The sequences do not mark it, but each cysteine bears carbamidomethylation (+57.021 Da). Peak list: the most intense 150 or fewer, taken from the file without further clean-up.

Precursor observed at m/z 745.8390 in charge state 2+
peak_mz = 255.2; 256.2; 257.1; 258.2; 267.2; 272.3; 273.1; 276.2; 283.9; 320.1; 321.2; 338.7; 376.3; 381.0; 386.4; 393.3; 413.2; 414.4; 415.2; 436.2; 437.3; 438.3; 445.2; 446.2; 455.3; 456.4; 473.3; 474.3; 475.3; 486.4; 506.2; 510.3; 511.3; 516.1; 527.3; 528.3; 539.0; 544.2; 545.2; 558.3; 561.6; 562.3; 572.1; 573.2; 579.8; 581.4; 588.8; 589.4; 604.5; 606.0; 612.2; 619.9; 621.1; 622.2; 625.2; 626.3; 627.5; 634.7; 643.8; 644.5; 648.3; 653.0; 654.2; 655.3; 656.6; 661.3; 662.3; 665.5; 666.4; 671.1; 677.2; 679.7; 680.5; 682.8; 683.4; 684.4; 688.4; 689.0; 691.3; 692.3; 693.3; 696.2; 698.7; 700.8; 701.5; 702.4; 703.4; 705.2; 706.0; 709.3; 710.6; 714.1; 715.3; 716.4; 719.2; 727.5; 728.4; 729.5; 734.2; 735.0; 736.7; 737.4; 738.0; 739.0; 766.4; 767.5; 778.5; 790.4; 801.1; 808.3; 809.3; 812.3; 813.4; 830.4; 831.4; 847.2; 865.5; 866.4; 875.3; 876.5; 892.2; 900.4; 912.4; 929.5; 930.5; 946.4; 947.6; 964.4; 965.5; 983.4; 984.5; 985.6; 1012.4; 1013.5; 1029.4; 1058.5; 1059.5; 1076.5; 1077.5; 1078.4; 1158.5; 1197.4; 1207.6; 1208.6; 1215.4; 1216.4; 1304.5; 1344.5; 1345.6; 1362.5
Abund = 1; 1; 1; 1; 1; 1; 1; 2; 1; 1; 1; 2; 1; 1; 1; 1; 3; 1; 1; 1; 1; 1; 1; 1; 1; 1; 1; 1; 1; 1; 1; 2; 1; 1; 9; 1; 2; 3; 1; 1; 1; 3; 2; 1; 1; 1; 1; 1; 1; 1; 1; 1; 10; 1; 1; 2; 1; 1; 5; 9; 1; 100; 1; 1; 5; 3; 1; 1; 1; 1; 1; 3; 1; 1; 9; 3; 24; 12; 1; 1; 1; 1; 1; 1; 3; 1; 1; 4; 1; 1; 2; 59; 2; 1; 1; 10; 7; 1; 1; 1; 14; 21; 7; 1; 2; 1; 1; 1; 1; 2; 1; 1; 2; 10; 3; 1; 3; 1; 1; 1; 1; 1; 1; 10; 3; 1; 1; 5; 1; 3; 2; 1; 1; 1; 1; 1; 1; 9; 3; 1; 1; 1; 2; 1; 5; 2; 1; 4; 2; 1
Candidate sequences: {"DAPMFVM[Oxidation]GVNHEK": "99%"}
Cleavages seen: 12 of 12
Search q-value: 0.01
Measured neutral mass: 1489.663 Da
Cleavage: one end was not made by the enzyme
Order not fixed by the main ion series: none
Peak assignments: 413.2 y3; 527.3 y4; 683.4 y6; 830.4 y7; 929.5 y8; 1076.5 y9; 539.0 y9 2+; 1207.6 y10; 653.0 y11 2+; 688.4 y12 2+; 562.3 b5; 661.3 b6; 808.3 b7; 865.5 b8; 964.4 b9; 1215.4 b11; 1344.5 b12; 510.3 y4-NH3; 643.8 y11-H2O 2+; 544.2 b5-H2O; 736.7 precursor-H2O 2+; 511.3 y4-NH3 iso1; 528.3 y4 iso1; 545.2 b5-H2O iso1; 662.3 b6 iso1; 684.4 y6 iso1; 809.3 b7 iso1; 831.4 y7 iso1; 866.4 b8 iso1; 930.5 y8 iso1; 965.5 b9 iso1; 1077.5 y9 iso1; 1208.6 y10 iso1; 1216.4 b11 iso1; 1345.6 b12 iso1

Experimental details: Proteins were proteolysed with trypsin. For these measurements the instrument was LTQ Orbitrap and fragmentation was done by CID. Fragments were measured at unit resolution, so match them within 0.5 m/z.